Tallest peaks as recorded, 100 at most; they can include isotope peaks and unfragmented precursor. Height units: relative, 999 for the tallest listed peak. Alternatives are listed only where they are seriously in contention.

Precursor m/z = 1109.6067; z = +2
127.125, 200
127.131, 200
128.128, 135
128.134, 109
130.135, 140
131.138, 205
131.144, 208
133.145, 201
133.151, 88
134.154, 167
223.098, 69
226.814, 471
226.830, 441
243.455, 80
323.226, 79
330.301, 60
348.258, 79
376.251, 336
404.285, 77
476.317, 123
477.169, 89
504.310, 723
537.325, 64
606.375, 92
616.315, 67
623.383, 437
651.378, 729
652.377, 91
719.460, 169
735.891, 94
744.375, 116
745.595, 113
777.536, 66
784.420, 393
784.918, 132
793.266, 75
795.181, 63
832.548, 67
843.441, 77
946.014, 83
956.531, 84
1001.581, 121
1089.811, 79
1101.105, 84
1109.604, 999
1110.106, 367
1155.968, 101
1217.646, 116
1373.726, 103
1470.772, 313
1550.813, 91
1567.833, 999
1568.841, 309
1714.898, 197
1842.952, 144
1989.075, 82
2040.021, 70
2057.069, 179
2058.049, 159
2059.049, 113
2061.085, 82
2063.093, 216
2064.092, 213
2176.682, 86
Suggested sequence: [+304.2071]-AQFPPGVFNLVQGAGAAGGR
Probability correct: 99%
Modified residues: a TMTpro tag on the N-terminus
Calculated mass: 2217.1979 Da
Precursor error: +0.4 ppm
Explained intensity: 71%
Backbone bonds with an ion: 10 of 19
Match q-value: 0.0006
Source protein: Succinylglutamic semialdehyde dehydrogenase (astD, Q6MRF6)
Taxon: Bdellovibrio bacteriovorus
Observed mass: 2217.199 Da
Residues the ladder does not order: G6-V7, F8-N9, G13-R20
Fragment assignments:
  127.125 reporter
  127.131 reporter
  128.128 reporter
  128.134 reporter
  130.135 reporter
  131.138 reporter
  131.144 reporter
  133.145 reporter
  133.151 reporter
  134.154 reporter
  348.258 a1+
  376.251 b1+
  476.317 a2+
  504.310 b2+
  616.315 y8+
  623.383 a3+
  651.378 b3+
  652.377 b3+ M+1
  735.891 y16++
  744.375 y9+
  784.420 y17++
  784.918 y17++ M+1
  843.441 y10+
  956.531 y11+
  1001.581 b7+
  1109.604 p++
  1110.106 p++ M+1
  1217.646 y13+
  1373.726 y15+
  1470.772 y16+
  1550.813 y17-NH3+
  1567.833 y17+
  1568.841 y17+ M+1
  1714.898 y18+
  1842.952 y19+

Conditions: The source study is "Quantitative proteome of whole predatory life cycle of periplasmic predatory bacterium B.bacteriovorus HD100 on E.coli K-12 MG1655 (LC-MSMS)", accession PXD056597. Material from Bdellovibrio bacteriovorus HD100 was analysed. Sample conditions: strain: HD100 and K-12 MG1655; material: cell pellet; genotype: wild type; medium: Ca/HEPES buffer. The protease used was trypsin. The peptides were measured on Orbitrap Fusion Lumos.